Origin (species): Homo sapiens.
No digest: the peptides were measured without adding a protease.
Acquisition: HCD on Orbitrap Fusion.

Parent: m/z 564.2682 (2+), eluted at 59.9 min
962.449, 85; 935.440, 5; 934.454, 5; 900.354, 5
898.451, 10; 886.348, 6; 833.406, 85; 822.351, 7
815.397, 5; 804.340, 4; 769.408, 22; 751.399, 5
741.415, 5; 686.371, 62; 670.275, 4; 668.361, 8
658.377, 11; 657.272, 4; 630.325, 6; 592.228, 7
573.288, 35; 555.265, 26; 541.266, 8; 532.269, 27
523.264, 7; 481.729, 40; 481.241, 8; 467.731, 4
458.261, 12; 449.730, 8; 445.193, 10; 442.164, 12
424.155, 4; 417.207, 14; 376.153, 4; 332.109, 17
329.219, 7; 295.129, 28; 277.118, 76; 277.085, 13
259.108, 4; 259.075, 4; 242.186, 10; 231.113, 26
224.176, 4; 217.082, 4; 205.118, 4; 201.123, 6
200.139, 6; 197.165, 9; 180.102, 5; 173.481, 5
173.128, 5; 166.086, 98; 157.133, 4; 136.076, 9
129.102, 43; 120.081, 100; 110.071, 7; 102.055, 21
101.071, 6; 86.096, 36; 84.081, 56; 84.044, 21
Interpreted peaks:
84.044 → imm(E-H2O)
84.081 → imm(K-NH3)
86.096 → imm(L/I)
102.055 → imm(E)
120.081 → imm(F)
166.086 → y1
173.128 → int LS-CO
201.123 → int LS
217.082 → int SE
224.176 → b2-H2O
242.186 → b2
259.075 → int M[Oxidation]E-H2O
277.085 → int M[Oxidation]E
277.118 → y2-H2O
295.129 → y2
329.219 → b3
332.109 → int SED
376.153 → int DLM[Oxidation]
417.207 → b7(2+)
424.155 → y3-H2O
442.164 → y3
445.193 → int LSED
458.261 → b4
481.729 → b8(2+)
532.269 → precursor-CH4SO(2+)
555.265 → precursor-H2O(2+)
573.288 → b5
658.377 → a6
668.361 → b6-H2O
670.275 → y5
686.371 → b6
769.408 → b7-CH4SO
815.397 → b7-H2O
822.351 → y7-CH4SO
833.406 → b7
886.348 → y7
898.451 → b8-CH4SO
934.454 → a8
935.440 → y8-CH4SO
962.449 → b8
Top hit: KLSEDLM[Oxidation]EF
Estimated confidence: high, 99%
Competing matches: none in contention
Chemical formula: C49H78N10O18S | Theoretical neutral mass: 1126.5216 Da | Intensity explained: 84% | Cleavages seen: 7 of 8 | Measured neutral mass: 1126.522 Da | Order not shown by the fragments: K1-L2